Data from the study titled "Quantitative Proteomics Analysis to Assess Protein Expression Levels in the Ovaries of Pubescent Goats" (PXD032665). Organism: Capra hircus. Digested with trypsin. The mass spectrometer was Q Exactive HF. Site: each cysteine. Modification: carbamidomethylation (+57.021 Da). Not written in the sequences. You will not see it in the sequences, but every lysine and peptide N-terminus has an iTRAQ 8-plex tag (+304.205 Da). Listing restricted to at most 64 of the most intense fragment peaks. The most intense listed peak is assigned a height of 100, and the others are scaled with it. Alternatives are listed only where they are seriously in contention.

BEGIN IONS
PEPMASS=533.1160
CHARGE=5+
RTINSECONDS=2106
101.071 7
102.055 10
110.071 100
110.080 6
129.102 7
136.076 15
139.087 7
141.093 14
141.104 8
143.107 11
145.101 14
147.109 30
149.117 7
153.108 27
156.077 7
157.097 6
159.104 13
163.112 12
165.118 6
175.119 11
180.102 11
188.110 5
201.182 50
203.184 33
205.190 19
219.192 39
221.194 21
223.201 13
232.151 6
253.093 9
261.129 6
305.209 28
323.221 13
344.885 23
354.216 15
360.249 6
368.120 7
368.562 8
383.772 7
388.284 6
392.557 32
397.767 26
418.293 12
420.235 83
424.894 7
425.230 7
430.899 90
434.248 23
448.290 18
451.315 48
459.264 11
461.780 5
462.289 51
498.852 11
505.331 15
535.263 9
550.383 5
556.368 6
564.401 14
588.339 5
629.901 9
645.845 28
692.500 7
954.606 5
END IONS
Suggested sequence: GKEHDDIFDKLK
Est. probability: 99%
Other contenders: none
Mods: only the fixed ones; Molecular formula: C92[13C]28H197N29[15N]4O33; Monoisotopic mass: 2660.5572 Da; Precursor error: -5.1 ppm; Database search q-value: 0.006; Observed mass: 2660.544 Da; Order not fixed by the main ion series: G1-K2
Peak annotations: 102.055 = E immonium, 110.071 = H immonium, 305.209 = tag ion, 354.216 = b4³⁺, 368.120 = internal HDD, 392.557 = b5³⁺, 397.767 = b2²⁺, 430.899 = b6³⁺, 451.315 = y1, 462.289 = b3²⁺, 498.852 = y3²⁺, 556.368 = y4²⁺, 564.401 = y2, 588.339 = b5²⁺, 629.901 = y5²⁺, 645.845 = b6²⁺